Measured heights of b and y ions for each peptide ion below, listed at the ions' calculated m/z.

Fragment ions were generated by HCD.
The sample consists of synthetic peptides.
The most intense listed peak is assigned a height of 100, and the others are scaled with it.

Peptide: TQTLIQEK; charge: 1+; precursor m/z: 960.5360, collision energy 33
230.114 : 100 (b2)
276.155 : 26 (y2)
331.161 : 99 (b3)
404.214 : 79 (y3)
444.245 : 82 (b4)
517.298 : 83 (y4)
557.329 : 32 (b5)
630.382 : 38 (y5)
731.430 : 40 (y6)

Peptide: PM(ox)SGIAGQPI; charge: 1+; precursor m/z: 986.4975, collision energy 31
229.155 : 35 (y2)
245.095 : 69 (b2)
332.127 : 29 (b3)
389.149 : 52 (b4)
502.233 : 74 (b5)
573.270 : 38 (b6)
630.292 : 18 (b7)
742.409 : 6 (y8)
758.350 : 100 (b8)
855.403 : 6 (b9)

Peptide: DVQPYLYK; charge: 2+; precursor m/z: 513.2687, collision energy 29
147.113 : 9 (y1)
215.103 : 38 (b2)
310.176 : 31 (y2)
342.192 : 3 (y5^2+)
343.161 : 13 (b3)
423.260 : 16 (y3)
586.324 : 9 (y4)
683.376 : 100 (y5)
811.435 : 10 (y6)

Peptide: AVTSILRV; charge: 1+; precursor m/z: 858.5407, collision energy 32
171.113 : 21 (b2)
272.160 : 21 (b3)
274.187 : 14 (y2)
359.193 : 50 (b4)
387.271 : 21 (y3)
472.277 : 50 (b5)
500.355 : 7 (y4)
585.361 : 21 (b6)
587.388 : 14 (y5)
688.435 : 7 (y6)
741.462 : 100 (b7)

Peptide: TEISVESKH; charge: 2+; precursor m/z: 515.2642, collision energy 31
156.077 : 31 (y1)
231.098 : 100 (b2)
284.172 : 7 (y2)
343.677 : 7 (y6^2+)
344.182 : 8 (b3)
371.204 : 13 (y3)
400.219 : 13 (y7^2+)
500.246 : 14 (y4)
599.315 : 15 (y5)
686.347 : 57 (y6)
799.431 : 50 (y7)

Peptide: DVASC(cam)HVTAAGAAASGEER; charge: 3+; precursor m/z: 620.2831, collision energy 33
175.119 : 14 (y1)
215.103 : 28 (b2)
286.140 : 7 (b3)
289.132 : 1 (y5^2+)
304.162 : 22 (y2)
324.651 : 3 (y6^2+)
373.172 : 1 (b4)
433.204 : 5 (y3)
471.211 : 7 (b9^2+)
490.226 : 42 (y4)
506.729 : 8 (b10^2+)
535.240 : 30 (b11^2+)
570.759 : 11 (b12^2+)
577.258 : 100 (y5)
606.277 : 1 (b13^2+)
648.295 : 100 (y6)
663.823 : 3 (y14^2+)
670.261 : 7 (b6)
719.332 : 65 (y7)
743.839 : 2 (y15^2+)
769.330 : 13 (b7)
787.355 : 3 (y16^2+)
790.369 : 13 (y8)
822.873 : 12 (y17^2+)
847.390 : 34 (y9)
870.377 : 13 (b8)
918.428 : 14 (y10)
941.415 : 18 (b9)
989.465 : 9 (y11)
1012.452 : 12 (b10)
1069.473 : 35 (b11)
1090.512 : 20 (y12)
1140.510 : 15 (b12)
1189.581 : 4 (y13)

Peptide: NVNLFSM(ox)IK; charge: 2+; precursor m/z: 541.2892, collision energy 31
147.113 : 6 (y1)
214.119 : 49 (b2)
260.197 : 4 (y2)
328.162 : 21 (b3)
407.232 : 6 (y3)
441.246 : 6 (b4)
484.268 : 2 (y8^2+)
494.264 : 26 (y4)
641.333 : 47 (y5)
754.417 : 26 (y6)
868.460 : 100 (y7)

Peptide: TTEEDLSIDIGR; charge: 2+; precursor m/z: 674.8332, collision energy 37
175.119 : 9 (y1)
203.103 : 32 (b2)
232.140 : 20 (y2)
332.145 : 4 (b3)
345.224 : 100 (y3)
460.251 : 28 (y4)
461.188 : 2 (b4)
573.336 : 21 (y5)
576.215 : 3 (b5)
660.367 : 75 (y6)
773.452 : 51 (y7)
888.479 : 42 (y8)
1017.521 : 33 (y9)
1146.564 : 30 (y10)
1247.611 : 2 (y11)

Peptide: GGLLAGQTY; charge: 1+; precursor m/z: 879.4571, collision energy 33
182.081 : 27 (y1)
228.134 : 100 (b3)
283.129 : 54 (y2)
341.218 : 66 (b4)
412.255 : 45 (b5)
469.277 : 18 (b6)
539.246 : 12 (y5)
597.336 : 10 (b7)
698.383 : 12 (b8)

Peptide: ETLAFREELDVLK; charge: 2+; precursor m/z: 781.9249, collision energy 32
147.113 : 62 (y1)
231.098 : 6 (b2)
260.197 : 42 (y2)
344.182 : 4 (b3)
359.265 : 24 (y3)
415.219 : 5 (b4)
474.292 : 6 (y4)
587.376 : 4 (y5)
602.796 : 15 (b10^2+)
652.330 : 2 (b11^2+)
666.880 : 4 (y11^2+)
717.404 : 6 (y12^2+)
718.388 : 9 (b6)
976.473 : 12 (b8)
1001.563 : 3 (y8)
1089.557 : 5 (b9)
1148.631 : 2 (y9)
1204.584 : 100 (b10)
1219.668 : 5 (y10)
1303.653 : 43 (b11)
1332.752 : 3 (y11)
1416.737 : 27 (b12)

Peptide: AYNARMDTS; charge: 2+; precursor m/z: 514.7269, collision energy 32
106.050 : 10 (y1)
235.108 : 13 (b2)
349.151 : 3 (b3)
576.289 : 5 (b5)
609.266 : 8 (y5)
680.303 : 23 (y6)
707.329 : 4 (b6)
794.346 : 100 (y7)
822.356 : 20 (b7)
923.404 : 4 (b8)
957.409 : 6 (y8)

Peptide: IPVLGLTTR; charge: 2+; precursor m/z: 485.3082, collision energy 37
175.119 : 9 (y1)
211.144 : 15 (b2)
276.167 : 2 (y2)
310.213 : 9 (b3)
377.214 : 5 (y3)
428.766 : 8 (y8^2+)
480.318 : 1 (b5)
490.298 : 5 (y4)
547.320 : 49 (y5)
660.404 : 100 (y6)
759.472 : 46 (y7)
856.525 : 23 (y8)